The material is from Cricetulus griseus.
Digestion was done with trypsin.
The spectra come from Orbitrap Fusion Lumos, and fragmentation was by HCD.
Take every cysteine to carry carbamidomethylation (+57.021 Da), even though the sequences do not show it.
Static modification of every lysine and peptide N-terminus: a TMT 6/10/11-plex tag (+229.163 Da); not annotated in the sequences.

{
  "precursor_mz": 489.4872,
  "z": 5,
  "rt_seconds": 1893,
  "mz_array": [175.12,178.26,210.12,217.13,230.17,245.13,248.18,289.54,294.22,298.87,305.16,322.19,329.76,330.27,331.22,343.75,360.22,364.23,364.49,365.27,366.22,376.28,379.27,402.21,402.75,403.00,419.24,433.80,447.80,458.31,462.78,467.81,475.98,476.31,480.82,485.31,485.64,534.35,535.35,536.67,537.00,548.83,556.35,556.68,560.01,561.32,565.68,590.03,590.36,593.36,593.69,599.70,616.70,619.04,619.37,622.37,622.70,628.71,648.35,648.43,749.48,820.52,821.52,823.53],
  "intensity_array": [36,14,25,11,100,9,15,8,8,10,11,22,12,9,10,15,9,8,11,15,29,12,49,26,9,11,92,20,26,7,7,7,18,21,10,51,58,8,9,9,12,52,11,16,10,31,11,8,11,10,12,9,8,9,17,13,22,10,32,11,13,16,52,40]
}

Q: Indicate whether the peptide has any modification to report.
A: No modifications to list.

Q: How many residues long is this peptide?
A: Its length is 17 residues.

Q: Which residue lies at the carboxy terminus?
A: The residue is arginine (R).

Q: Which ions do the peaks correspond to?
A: {"y1 +R": 175.12, "y2 +F": 322.19, "y3 +P": 419.24, "y3 2+": 210.12, "y5 +AA": 561.32, "y6 +S": 648.35, "b1 2+ +K": 294.22, "b2 2+ +V": 343.75, "b3 2+ +A": 379.27, "b4 2+ +H": 447.80, "b4 3+": 298.87, "b6 2+ +SD": 548.83, "b6 3+": 366.22, "b7 3+ +K": 485.31, "b9 3+ +PG": 536.67, "b10 3+ +S": 565.68, "y2-NH3": 305.16, "y3-NH3": 402.21, "int(PF-CO)": 217.13, "int(PF)": 245.13, "whole tag": 230.17, "b7 3+ 13C": 485.64, "b9 3+ 13C": 537.00}

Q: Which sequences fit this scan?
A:
1. KVAHSDKPGSTSAAPFR 99%

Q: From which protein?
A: Vesicle-associated membrane protein-associated protein A (Vapa, A0A9J7FD42), residues 246 to 262 (other genes whose proteins hold it: 1).

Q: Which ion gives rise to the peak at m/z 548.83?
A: The m/z 548.83 peak is b6 2+, meaning the first 6 residues (KVAHSD), charge 2+.